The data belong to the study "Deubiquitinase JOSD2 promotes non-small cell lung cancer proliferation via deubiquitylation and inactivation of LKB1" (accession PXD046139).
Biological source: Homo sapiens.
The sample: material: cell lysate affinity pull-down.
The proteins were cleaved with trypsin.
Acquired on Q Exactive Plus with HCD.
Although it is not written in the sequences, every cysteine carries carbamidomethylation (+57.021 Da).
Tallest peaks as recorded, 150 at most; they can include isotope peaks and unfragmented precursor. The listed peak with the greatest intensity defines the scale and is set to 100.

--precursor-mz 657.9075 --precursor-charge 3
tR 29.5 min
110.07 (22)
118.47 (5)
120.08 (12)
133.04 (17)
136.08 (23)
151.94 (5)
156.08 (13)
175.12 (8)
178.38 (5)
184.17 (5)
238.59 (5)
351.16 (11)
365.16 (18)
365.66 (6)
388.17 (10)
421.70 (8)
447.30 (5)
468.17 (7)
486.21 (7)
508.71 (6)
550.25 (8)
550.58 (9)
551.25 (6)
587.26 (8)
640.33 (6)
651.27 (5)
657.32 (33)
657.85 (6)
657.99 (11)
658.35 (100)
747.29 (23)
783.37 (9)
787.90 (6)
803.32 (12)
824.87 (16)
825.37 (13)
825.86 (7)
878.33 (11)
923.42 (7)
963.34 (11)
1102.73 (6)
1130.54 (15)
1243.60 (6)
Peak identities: 747.29: y_6+; 110.07: Imm-H; 133.04: Imm-C(cam); 156.08: y_1+; 803.32: b_7+; 120.08: Imm-F; 878.33: y_7+; 963.34: b_8+; 587.26: y_5+; 486.21: y_4+
What it could be: {"TCHAEGFCMMCTMQAH": "highly likely"}
Calculated monoisotopic mass: 1970.7024 Da | Error: -0.9 ppm | Share of listed intensity explained: 26% | Backbone bonds with an ion: 7 of 15 | From protein: Ubiquitin carboxyl-terminal hydrolase 42 (USP42, Q9H9J4) | Residues: 147-162 | Taxon: Homo sapiens | Precursor neutral mass: 1970.701 Da | Specificity: one end was not made by the enzyme